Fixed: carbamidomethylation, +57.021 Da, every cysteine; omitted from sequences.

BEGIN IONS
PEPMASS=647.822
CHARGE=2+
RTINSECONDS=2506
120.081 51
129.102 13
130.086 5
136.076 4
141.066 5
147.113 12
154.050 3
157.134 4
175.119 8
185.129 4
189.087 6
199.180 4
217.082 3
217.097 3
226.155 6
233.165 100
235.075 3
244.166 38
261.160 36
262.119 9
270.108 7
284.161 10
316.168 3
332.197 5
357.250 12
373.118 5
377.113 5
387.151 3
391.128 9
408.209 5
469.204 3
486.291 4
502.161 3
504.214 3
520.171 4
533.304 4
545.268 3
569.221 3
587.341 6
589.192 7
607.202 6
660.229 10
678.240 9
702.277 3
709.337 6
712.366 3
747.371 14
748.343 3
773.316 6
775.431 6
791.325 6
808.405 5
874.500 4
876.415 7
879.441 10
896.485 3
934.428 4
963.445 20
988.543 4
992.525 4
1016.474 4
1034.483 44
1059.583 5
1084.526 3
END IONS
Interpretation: FLASECTELPK, 99%
Mods: only the fixed ones
Elemental formula: C57H91N13O19S
Matched intensity: 69%
Cleavages seen: 9 of 10
Observed mass: 1293.629 Da
Residues the ladder does not order: F1-L2
Explained peaks: imm F 120.081, y1-18 129.102, y1-17 130.086, y1 147.113, int(LA-28) 157.134, int(LA) 185.129, int(SE-28) 189.087, int(SE) 217.082, y2-18 226.155, a2 233.165, y2 244.166, b2 261.160, b3 332.197, y3 357.250, int(ECT-18) 373.118, int(SEC) 377.113, int(ECT) 391.128, y4 486.291, int(CTEL) 504.214, int(ECTE) 520.171, y5 587.341, y6 747.371, y7 876.415, y8 963.445, y9-18 1016.474, y9 1034.483

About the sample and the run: Species: Homo sapiens. Conditions of this sample: clinical group: histologically normal; time: adult; material: CD4+ T cells; extract: basic reversed-phase peptide fractionation; method: basic reversed-phase fractionation, LTQ Orbitrap Elite; fraction: 08. Method used for fragmentation: HCD.